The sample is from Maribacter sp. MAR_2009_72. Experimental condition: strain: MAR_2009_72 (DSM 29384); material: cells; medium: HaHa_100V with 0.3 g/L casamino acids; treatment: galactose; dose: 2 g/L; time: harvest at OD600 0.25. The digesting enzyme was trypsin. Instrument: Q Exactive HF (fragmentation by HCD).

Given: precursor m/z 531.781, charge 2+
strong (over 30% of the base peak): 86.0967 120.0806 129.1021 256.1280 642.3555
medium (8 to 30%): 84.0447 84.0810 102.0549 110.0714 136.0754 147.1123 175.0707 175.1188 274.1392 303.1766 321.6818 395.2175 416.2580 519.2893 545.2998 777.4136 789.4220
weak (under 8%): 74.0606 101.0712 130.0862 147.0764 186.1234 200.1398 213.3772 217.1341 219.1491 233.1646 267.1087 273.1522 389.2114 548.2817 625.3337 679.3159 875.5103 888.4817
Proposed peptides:
1) SSVFPELQR (high)
Modified residues: none; Matched intensity: 67%; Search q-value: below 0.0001; Neutral mass: 1061.547 Da; Residues the ladder does not order: none
Marked peaks: imm E-H2O 84.04 | imm L/I 86.10 | imm Q 101.07 | imm E 102.05 | imm F 120.08 | a2 147.08 | b2 175.07 | y1 175.12 | b3-H2O 256.13 | y4++ 273.15 | b3 274.14 | y2 303.18 | y5++ 321.68 | y6++ 395.22 | y3 416.26 | y4 545.30 | y5-NH3 625.33 | y5 642.36 | y6 789.42 | y7 888.48